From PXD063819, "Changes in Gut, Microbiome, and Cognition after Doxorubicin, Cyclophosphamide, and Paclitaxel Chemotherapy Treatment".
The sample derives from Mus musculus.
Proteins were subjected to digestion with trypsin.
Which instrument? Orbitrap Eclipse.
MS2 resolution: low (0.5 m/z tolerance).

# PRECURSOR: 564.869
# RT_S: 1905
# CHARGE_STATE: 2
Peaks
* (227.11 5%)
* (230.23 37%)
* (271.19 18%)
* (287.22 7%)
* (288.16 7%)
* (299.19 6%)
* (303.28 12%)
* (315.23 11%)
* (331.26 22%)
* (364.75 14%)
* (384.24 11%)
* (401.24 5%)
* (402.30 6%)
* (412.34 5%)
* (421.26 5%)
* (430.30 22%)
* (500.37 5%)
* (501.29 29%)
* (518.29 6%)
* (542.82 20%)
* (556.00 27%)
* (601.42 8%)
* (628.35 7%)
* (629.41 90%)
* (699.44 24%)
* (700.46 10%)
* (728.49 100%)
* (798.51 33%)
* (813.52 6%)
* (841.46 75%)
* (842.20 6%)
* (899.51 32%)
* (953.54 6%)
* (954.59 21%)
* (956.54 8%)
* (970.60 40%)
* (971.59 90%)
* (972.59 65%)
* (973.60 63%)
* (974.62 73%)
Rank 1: [TMT6plex]-TVAQVLIR
How sure: confident, 99%
Modified residues: a TMT 6/10/11-plex tag on the N-terminus | Molecular formula: C48[13C]4H94N13[15N]O13 | Protein match: Aldo-keto reductase family 1 member B7 (Akr1b7, P21300) | Position in protein: 244-251 | Taxon: Mus musculus | Precursor neutral mass: 1127.723 Da | Order taken from the database: none
Identified fragments: y2-NH3 at 271.19 | y2 at 288.16 | a1 at 303.28 | b1 at 331.26 | y3-NH3 at 384.24 | y3 at 401.24 | a2 at 402.30 | b2-H2O at 412.34 | b2 at 430.30 | y4 at 500.37 | b3 at 501.29 | parent-H2O++ at 556.00 | a4 at 601.42 | y5 at 628.35 | b4 at 629.41 | y6 at 699.44 | y6 isotope at 700.46 | b5 at 728.49 | y7 at 798.51 | a6 at 813.52 | b6 at 841.46 | b7 at 954.59